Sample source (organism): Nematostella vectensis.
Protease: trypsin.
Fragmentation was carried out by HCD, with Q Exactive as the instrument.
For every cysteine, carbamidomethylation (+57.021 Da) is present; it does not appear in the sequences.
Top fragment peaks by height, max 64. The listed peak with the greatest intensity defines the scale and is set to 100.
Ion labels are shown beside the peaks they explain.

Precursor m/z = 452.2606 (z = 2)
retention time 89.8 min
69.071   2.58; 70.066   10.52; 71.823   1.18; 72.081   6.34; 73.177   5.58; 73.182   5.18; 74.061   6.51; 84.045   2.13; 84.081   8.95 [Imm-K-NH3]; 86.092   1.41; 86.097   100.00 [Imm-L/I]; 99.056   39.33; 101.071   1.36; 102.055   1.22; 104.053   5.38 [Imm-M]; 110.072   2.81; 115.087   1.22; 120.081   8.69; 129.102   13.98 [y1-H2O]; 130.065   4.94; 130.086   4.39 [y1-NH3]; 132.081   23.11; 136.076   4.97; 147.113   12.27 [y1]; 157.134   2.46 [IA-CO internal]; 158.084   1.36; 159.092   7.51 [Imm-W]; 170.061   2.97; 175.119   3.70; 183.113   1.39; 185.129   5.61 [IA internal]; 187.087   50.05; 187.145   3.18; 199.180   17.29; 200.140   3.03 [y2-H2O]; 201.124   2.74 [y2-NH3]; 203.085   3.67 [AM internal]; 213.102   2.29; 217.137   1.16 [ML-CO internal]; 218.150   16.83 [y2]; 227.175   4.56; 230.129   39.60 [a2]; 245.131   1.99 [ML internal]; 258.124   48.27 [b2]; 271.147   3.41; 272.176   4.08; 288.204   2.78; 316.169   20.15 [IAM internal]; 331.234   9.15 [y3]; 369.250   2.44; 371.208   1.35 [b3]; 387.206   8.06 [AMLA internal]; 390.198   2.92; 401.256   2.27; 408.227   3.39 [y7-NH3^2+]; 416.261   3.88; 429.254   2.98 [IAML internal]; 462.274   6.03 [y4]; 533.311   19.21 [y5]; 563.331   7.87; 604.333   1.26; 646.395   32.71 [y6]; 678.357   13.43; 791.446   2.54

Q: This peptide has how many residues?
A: 8 residues long.

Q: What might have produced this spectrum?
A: AWIAMLAK [99%]

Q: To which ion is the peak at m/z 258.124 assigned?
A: Ion b2 is the peak at m/z 258.124: the first 2 residues (AW), charge 1+.

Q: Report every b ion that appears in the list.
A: b2 and b3.

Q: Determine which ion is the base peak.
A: m/z 86.097 = Imm-L/I; the immonium ion of leucine or isoleucine.

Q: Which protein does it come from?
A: Glutathione S-transferase omega (NEMVEDRAFT_v1g83876, A7RJG9), residues 20 to 27.